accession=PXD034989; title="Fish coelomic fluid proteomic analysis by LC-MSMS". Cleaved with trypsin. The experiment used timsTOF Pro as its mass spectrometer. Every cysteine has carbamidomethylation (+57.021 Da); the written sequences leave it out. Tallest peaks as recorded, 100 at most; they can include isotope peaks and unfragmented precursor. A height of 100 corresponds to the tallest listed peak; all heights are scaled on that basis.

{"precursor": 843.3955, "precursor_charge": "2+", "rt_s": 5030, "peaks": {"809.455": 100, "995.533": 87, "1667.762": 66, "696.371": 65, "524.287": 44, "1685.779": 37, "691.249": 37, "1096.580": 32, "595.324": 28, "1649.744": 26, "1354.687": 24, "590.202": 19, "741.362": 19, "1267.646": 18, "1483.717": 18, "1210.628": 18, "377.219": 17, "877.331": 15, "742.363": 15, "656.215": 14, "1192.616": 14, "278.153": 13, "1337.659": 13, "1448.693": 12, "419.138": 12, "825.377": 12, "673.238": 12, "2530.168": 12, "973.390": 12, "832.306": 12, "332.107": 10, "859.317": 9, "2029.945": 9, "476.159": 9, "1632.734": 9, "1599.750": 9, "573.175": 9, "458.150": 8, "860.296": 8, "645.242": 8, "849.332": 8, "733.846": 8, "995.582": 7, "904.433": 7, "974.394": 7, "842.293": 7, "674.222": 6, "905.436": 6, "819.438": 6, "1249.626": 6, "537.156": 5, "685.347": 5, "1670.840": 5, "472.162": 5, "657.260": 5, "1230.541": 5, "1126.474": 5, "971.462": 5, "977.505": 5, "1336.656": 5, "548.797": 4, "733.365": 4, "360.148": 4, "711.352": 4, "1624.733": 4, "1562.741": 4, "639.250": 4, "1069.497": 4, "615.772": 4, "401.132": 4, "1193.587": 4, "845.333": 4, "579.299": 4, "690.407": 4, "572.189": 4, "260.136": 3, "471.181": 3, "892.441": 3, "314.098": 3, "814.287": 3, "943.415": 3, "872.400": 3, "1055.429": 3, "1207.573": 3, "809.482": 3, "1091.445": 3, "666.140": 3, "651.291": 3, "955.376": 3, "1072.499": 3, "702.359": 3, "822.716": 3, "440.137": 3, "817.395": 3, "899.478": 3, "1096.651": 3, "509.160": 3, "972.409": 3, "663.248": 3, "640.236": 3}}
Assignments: 278.15 y2 +MK, 377.22 y3 +V, 524.29 y4 +F, 595.32 y5 +A, 696.37 y6 +T, 809.46 y7 +L, 995.53 y8 +W, 1096.58 y9 +T, 548.80 y9²⁺, 1210.63 y10 +N, 1267.65 y11 +G, 1354.69 y12 +S, 1483.72 y13 +E, 332.11 b3 +SDE, 419.14 b4 +S, 476.16 b5 +G, 590.20 b6 +N, 691.25 b7 +T, 877.33 b8 +W, 1192.62 y10-H2O, 1193.59 y10-NH3, 1249.63 y11-H2O, 1336.66 y12-H2O, 1337.66 y12-NH3, 733.85 y13-NH3²⁺, 314.10 b3-H2O, 401.13 b4-H2O, 458.15 b5-H2O, 572.19 b6-H2O, 573.18 b6-NH3, 673.24 b7-H2O, 674.22 b7-NH3, 859.32 b8-H2O, 860.30 b8-NH3, 972.41 b9-H2O, 973.39 b9-NH3, 849.33 a8, 1685.78 precursor, 360.15 int SGNT, 974.39 b9-NH3 isotope
Top candidate: SDESGNTWLTAFVMK
Certainty: secure
Monoisotopic mass: 1684.7767 Da
Intensity explained: 65%
Cleavages seen: 12 of 14
Protein match: Alpha-2-macroglobulin-like (LOC116038854, A0A8C9Y2E2)
Measured neutral mass: 1684.776 Da
Order not fixed by the main ion series: S1-D2, M14-K15